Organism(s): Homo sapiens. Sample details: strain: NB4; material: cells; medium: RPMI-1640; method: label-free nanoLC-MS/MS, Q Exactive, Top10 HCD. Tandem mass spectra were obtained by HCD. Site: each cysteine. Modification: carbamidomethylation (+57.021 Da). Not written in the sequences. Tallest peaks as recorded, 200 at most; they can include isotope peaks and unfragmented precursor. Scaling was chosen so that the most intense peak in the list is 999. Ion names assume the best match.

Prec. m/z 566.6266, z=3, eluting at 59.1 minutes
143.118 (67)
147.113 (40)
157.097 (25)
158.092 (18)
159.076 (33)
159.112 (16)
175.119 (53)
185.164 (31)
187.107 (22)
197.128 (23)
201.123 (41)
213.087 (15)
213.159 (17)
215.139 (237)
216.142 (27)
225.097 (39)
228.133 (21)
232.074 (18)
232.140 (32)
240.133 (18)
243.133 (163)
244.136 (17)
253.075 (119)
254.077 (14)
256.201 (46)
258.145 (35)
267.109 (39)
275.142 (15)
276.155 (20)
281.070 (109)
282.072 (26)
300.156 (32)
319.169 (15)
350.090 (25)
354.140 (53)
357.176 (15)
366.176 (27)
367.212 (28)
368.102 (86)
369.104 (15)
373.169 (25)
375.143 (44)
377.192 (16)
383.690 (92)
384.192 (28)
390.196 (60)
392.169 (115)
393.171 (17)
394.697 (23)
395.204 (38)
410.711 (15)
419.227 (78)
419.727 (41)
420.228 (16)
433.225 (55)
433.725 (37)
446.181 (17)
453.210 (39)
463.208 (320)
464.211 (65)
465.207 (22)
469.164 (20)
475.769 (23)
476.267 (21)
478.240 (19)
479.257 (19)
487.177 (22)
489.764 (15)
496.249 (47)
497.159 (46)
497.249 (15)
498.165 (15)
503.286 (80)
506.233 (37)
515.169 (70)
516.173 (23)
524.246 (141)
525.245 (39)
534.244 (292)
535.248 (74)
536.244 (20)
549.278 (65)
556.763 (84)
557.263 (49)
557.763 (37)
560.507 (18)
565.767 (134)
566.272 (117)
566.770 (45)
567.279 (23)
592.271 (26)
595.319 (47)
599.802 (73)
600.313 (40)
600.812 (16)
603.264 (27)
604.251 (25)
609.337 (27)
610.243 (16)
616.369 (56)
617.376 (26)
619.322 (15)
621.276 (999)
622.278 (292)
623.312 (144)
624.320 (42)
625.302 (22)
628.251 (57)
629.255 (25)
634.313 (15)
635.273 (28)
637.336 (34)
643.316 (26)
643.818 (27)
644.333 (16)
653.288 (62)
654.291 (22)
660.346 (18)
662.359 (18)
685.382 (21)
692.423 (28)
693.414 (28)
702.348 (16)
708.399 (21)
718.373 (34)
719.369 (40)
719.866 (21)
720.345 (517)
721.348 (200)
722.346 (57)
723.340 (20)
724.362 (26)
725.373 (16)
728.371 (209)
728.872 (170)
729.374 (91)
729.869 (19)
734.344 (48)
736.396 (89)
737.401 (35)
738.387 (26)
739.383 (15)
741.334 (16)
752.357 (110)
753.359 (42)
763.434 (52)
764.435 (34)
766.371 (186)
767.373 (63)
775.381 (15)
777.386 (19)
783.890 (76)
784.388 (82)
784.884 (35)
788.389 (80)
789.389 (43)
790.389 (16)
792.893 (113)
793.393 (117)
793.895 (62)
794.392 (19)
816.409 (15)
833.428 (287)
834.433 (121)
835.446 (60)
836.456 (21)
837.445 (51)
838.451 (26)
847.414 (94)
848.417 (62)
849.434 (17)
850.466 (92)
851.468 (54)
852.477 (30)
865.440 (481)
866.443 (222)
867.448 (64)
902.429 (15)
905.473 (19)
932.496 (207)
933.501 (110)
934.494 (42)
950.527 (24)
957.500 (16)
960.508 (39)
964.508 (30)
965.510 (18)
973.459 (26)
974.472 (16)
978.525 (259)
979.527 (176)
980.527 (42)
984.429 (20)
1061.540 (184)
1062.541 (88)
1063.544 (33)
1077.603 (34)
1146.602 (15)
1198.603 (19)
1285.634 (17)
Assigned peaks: 175.12 [y1] | 232.14 [y2] | 392.17 [y3] | 463.21 [y4] | 534.24 [y5] | 621.28 [y6] | 720.35 [y7] | 833.43 [y8] | 932.50 [y9] | 1061.54 [y10] | 1198.60 [y11] | 599.80 [y11²⁺] | 1285.63 [y12] | 643.32 [y12²⁺] | 728.37 [y14²⁺] | 792.89 [y15²⁺] | 243.13 [b2] | 300.16 [b3] | 637.34 [b6] | 319.17 [b6²⁺] | 766.37 [b7] | 383.69 [b7²⁺] | 865.44 [b8] | 433.23 [b8²⁺] | 978.53 [b9] | 489.76 [b9²⁺] | 158.09 [y1-NH3] | 375.14 [y3-NH3] | 446.18 [y4-NH3] | 603.26 [y6-H2O] | 604.25 [y6-NH3] | 816.41 [y8-NH3] | 634.31 [y12-H2O²⁺] | 719.37 [y14-H2O²⁺] | 783.89 [y15-H2O²⁺] | 619.32 [b6-H2O] | 960.51 [b9-H2O] | 215.14 [a2] | 609.34 [a6] | 837.45 [a8] | 950.53 [a9] | 849.43 [prec²⁺] | 159.08 [internal SA] | 159.11 [internal VS-CO] | 185.16 [internal VI-CO] | 187.11 [internal VS] | 201.12 [internal LS] | 213.16 [internal VI] | 225.10 [internal SH] | 232.07 [internal AC] | 240.13 [internal GLS-H2O] | 258.15 [internal GLS] | 267.11 [internal HE] | 354.14 [internal SHE] | 366.18 [internal HEV] | 395.20 [internal GLSH] | 453.21 [internal SHEV] | 216.14 [a2 isotope] | 244.14 [b2 isotope] | 384.19 [b7²⁺ isotope] | 393.17 [y3 isotope] | 433.73 [b8²⁺ isotope] | 464.21 [y4 isotope] | 535.25 [y5 isotope] | 622.28 [y6 isotope] | 643.82 [y12²⁺ isotope] | 719.87 [y14-H2O²⁺ isotope] | 721.35 [y7 isotope] | 722.35 [y7 2nd isotope] | 728.87 [y14²⁺ isotope] | 729.37 [y14²⁺ 2nd isotope] | 729.87 [y14²⁺ 3rd isotope] | 767.37 [b7 isotope] | 784.39 [y15-H2O²⁺ isotope] | 784.88 [y15-H2O²⁺ 2nd isotope] | 793.39 [y15²⁺ isotope] | 793.90 [y15²⁺ 2nd isotope] | 794.39 [y15²⁺ 3rd isotope] | 834.43 [y8 isotope] | 838.45 [a8 isotope] | 866.44 [b8 isotope] | 867.45 [b8 2nd isotope] | 933.50 [y9 isotope] | 979.53 [b9 isotope] | 980.53 [b9 2nd isotope] | 1062.54 [y10 isotope] | 1063.54 [y10 2nd isotope]
ID: IEGLSHEVIVSAACGR (secure)
Modified residues: only the fixed ones
Formula: C71H120N22O24S
Matched intensity: 65%
Protein: Protein RCC2 (RCC2, Q9P258)
Residues: 196-211
Protein's organism: Homo sapiens
Order taken from the database: none